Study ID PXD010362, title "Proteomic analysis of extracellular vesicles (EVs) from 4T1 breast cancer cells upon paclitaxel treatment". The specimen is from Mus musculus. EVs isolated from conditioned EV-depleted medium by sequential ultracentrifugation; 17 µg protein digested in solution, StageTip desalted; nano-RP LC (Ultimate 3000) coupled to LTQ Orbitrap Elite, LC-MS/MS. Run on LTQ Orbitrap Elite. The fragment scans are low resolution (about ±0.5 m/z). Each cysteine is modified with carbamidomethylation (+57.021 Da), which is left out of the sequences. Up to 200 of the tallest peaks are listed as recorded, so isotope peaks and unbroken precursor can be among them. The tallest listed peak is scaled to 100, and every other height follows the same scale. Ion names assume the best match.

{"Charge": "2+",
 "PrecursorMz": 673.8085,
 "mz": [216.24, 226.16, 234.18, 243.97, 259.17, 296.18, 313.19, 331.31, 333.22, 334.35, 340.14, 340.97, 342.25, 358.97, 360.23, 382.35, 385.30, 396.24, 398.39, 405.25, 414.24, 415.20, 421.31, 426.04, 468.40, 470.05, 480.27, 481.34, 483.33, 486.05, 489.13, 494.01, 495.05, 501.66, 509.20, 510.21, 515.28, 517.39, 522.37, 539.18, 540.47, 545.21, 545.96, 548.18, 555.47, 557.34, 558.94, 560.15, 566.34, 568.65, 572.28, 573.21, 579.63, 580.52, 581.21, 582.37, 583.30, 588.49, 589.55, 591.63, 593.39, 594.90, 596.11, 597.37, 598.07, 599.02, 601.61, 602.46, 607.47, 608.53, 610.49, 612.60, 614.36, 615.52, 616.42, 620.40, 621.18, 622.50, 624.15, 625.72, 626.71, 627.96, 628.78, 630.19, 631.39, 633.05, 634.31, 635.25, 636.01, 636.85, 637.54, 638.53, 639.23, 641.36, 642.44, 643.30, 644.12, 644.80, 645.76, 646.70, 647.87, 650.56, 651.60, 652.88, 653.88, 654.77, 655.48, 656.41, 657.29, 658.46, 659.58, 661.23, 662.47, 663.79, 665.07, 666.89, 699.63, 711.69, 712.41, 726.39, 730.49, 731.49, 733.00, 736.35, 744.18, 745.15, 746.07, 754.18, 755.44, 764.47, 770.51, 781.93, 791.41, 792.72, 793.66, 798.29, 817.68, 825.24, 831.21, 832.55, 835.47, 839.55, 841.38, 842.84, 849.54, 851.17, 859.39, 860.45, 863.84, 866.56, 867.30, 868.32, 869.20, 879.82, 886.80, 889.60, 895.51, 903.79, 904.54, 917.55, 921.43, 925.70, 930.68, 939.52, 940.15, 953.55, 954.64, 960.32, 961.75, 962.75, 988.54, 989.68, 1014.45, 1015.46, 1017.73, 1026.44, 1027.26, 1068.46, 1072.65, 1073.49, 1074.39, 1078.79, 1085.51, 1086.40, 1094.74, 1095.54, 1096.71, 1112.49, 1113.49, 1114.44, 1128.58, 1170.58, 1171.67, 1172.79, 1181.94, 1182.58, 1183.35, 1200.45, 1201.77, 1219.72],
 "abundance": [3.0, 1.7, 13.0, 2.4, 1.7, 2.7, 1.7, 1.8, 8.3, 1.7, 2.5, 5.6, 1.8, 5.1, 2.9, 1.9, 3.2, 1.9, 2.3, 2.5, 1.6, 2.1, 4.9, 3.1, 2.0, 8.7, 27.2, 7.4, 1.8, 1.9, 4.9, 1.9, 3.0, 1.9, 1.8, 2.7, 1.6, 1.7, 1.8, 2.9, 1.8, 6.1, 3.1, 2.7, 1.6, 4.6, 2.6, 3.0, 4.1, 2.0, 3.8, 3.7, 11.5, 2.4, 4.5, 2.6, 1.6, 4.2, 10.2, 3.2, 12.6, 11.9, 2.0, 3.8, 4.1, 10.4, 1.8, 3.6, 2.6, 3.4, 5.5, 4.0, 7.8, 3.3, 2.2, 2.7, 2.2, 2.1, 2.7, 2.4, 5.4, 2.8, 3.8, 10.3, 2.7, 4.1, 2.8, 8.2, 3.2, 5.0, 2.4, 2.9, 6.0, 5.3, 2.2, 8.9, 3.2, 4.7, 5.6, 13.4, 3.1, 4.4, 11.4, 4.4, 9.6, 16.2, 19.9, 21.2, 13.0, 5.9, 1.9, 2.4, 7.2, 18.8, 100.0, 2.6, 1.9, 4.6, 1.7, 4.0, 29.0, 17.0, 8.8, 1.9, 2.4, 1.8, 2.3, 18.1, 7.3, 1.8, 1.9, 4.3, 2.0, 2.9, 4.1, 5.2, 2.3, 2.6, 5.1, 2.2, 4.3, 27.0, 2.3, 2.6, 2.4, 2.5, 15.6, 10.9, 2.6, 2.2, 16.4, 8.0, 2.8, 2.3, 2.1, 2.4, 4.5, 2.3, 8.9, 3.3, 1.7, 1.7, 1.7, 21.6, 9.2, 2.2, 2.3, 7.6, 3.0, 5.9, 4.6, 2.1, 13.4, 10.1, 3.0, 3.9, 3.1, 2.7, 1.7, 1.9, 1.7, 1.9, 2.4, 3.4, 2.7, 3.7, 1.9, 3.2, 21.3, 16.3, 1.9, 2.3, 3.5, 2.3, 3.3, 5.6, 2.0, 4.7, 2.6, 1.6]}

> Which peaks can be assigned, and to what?
234.18  y2
333.22  y3
480.27  y4
481.34  y4 iso1
593.39  y5
665.07  p-H2O^2
730.49  y6
731.49  y6 iso1
754.18  b6
859.39  y7
860.45  y7 iso1
867.30  b7
868.32  b7 iso1
988.54  y8
989.68  y8 iso1
1014.45  b8
1015.46  b8 iso1
1113.49  b9
1114.44  b9 iso1
1200.45  b10

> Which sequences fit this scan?
(-17.03)-CNTEEHIFVSK
Confidence: 99%
Competing matches: none

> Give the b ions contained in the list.
b6, b7, b8, b9 and b10.

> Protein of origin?
Lysosome-associated membrane glycoprotein 1 (Lamp1, P11438), residues 327 to 337.